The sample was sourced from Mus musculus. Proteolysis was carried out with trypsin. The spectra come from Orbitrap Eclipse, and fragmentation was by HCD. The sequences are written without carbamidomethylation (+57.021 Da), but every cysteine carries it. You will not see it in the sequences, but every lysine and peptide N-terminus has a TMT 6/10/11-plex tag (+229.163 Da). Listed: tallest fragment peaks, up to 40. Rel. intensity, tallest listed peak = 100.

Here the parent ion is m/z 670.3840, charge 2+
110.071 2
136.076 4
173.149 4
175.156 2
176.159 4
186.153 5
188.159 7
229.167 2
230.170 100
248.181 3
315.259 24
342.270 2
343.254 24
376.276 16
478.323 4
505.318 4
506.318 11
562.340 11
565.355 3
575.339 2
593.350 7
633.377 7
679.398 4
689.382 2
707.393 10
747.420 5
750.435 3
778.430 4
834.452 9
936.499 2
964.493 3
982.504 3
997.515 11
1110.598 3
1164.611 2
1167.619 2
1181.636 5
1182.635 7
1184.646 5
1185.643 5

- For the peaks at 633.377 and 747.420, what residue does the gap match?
  The gap equals 114.043 and corresponds to asparagine (N), which has a residue mass of 114.043.

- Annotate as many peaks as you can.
  y1 +K (376.276), y2 +E (505.318), y3 +G (562.340), y4 +A (633.377), y5 +N (747.420), y6 +S (834.452), y7 +Y (997.515), b1 +I (343.254), b2 +Y (506.318), b3 +S (593.350), b4 +N (707.393), b5 +A (778.430), b7 +GE (964.493), b3-H2O (575.339), b4-H2O (689.382), a1 (315.259), a2 (478.323), a3 (565.355), a4 (679.398), a5 (750.435), a7 (936.499), imm(Y) (136.076), cleaved tag (230.170)

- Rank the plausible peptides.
  IYSNAGEK - 0.99

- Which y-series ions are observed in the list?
  y1, y2, y3, y4, y5, y6 and y7.

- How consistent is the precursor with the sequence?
  Expected m/z 670.3847; deviation -1.1 ppm.

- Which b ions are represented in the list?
  b1, b2, b3, b4, b5 and b7.